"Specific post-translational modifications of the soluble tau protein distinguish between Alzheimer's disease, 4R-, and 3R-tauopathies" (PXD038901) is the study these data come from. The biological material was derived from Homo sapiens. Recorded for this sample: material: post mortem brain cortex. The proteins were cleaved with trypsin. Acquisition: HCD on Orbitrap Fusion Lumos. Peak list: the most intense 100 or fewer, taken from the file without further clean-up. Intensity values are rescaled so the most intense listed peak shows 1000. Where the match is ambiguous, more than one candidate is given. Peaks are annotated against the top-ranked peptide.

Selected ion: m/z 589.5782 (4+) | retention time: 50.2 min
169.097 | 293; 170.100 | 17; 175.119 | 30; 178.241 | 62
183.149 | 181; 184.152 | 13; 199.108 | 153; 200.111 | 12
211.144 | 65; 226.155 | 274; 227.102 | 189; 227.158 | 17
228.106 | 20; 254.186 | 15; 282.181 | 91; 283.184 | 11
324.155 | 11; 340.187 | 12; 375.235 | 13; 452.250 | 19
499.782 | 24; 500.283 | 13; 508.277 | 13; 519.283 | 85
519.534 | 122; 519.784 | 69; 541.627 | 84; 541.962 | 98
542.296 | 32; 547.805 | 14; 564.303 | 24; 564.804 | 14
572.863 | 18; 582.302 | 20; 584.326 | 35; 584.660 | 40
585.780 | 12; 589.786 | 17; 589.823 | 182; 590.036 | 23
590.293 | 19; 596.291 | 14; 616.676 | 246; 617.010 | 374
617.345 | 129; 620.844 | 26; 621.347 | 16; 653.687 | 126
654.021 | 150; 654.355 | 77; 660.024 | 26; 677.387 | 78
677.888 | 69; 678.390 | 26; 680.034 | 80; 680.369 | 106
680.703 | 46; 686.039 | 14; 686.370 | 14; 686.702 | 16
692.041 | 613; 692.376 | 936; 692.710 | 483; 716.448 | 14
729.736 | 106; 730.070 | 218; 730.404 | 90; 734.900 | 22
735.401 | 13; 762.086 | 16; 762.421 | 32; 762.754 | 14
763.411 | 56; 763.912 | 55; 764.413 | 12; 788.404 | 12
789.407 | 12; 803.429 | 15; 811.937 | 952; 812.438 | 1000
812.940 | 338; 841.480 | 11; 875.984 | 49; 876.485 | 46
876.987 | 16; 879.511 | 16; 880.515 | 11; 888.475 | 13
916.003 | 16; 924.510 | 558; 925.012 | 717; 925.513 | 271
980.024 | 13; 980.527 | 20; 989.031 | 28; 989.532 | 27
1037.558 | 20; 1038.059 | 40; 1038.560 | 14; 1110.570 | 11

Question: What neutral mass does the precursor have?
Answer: The m/z less the proton mass (1.00728), all multiplied by 4, is 2354.284 Da.

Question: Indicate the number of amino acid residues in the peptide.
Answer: 20 amino acid residues.

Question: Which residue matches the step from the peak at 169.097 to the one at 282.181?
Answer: The gap amounts to 113.084; the matching residue is leucine or isoleucine (L/I) at residue mass 113.084.

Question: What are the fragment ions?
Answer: y1 +R = 175.12, y4 +PFY = 582.30, y7^2 +IFR = 499.78, y8^2 +E = 564.30, y9^2 +I = 620.84, y10^2 +L = 677.39, y11^2 +D = 734.90, y12^2 +G = 763.41, y13^2 +P = 811.94, y13^3 = 541.63, y14^2 +K = 875.98, y14^3 = 584.33, y15^2 +P = 924.51, y15^3 = 616.68, y16^2 +E = 989.03, y17^2 +P = 1037.56, y17^3 = 692.04, y17^4 = 519.28, y18^3 +I = 729.74, y19^3 +P = 762.09, b2 +AP = 169.10, b3 +I = 282.18, b5 +PE = 508.28, y8-NH3 = 1110.57, y13-NH3^2 = 803.43, y15-NH3^2 = 916.00, y16-H2O^2 = 980.02, y16-NH3^2 = 980.53, a3 = 254.19, int(PI-CO) = 183.15, int(PE-CO) = 199.11, int(PI) = 211.14, int(PK) = 226.16, int(PE) = 227.10, int(PEP) = 324.16, int(IPE) = 340.19, int(PEPK) = 452.25, b2 M+1 = 170.10, int(PI-CO) M+1 = 184.15, int(PE-CO) M+1 = 200.11, int(PK) M+1 = 227.16, int(PE) M+1 = 228.11, b3 M+1 = 283.18, y7^2 M+1 = 500.28, y17^4 M+1 = 519.53, y17^4 M+2 = 519.78, y13^3 M+1 = 541.96, y13^3 M+2 = 542.30, y8^2 M+1 = 564.80, y14^3 M+1 = 584.66, y15^3 M+1 = 617.01, y15^3 M+2 = 617.35, y9^2 M+1 = 621.35, y10^2 M+1 = 677.89, y10^2 M+2 = 678.39, y17^3 M+1 = 692.38, y17^3 M+2 = 692.71, y18^3 M+1 = 730.07, y18^3 M+2 = 730.40, y11^2 M+1 = 735.40, y19^3 M+1 = 762.42, y19^3 M+2 = 762.75, y12^2 M+1 = 763.91, y12^2 M+2 = 764.41, y13^2 M+1 = 812.44, y13^2 M+2 = 812.94, y14^2 M+1 = 876.49, y14^2 M+2 = 876.99, y15^2 M+1 = 925.01, y15^2 M+2 = 925.51, y16^2 M+1 = 989.53, y17^2 M+1 = 1038.06, y17^2 M+2 = 1038.56

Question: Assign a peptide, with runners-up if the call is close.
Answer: APIPEPKPGDLIEIFRPFYR (very high)